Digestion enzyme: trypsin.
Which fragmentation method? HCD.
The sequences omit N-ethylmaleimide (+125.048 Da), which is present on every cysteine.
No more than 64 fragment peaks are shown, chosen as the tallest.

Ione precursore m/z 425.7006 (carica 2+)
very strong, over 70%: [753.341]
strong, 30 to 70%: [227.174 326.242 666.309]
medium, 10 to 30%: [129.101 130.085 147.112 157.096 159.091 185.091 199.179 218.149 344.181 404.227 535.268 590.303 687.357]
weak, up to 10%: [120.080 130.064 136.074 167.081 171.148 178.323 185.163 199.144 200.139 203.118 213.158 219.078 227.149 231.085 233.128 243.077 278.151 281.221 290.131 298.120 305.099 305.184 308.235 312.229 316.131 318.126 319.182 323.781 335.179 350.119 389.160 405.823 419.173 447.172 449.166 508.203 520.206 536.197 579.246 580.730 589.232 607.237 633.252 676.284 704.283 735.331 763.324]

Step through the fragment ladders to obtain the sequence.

Neutral mass 849.387 Da (precursor m/z 425.7006, 2+).

y ions in order from the C-terminus, measured from water plus a proton (19.018):
y1 147.112: +128.094 = K
y2 218.149: +71.037 = A
y3 404.227: +186.078 = W
y4 535.268: +131.041 = M
y5 666.309: +131.041 = M
y6 753.341: +87.032 = S
Intact peptide (MH+) less the final y ion: 97.05 = P

The b series is read from the N-terminus and starts from a proton (1.007):
b2 185.091: +184.084 = maybe P + S; order not shown
b3 316.131: +131.040 = M
b4 447.172: +131.041 = M
b5 633.252: +186.080 = W
b6 704.283: +71.031 = A
How far from the last b ion to MH+ minus water? 128.10 = K

The assignment is PSMMWAK, and calculation gives its mass as 849.388 Da.

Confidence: confident
Fragment annotation:
129.101,y_1-H2O
130.085,y_1-NH3
147.112,y_1
157.096,a_2
159.091,Imm-W
167.081,b_2-H2O
185.091,b_2
200.139,y_2-H2O
218.149,y_2
219.078,int(SM)
290.131,int(MW-CO)
298.120,b_3-H2O
316.131,b_3
318.126,int(MW)
350.119,int(SMM)
389.160,int(MWA)
404.227,y_3
419.173,a_4
447.172,b_4
449.166,int(MMW)
520.206,int(MMWA)
535.268,y_4
536.197,int(SMMW)
633.252,b_5
666.309,y_5
704.283,b_6
735.331,y_6-H2O
753.341,y_6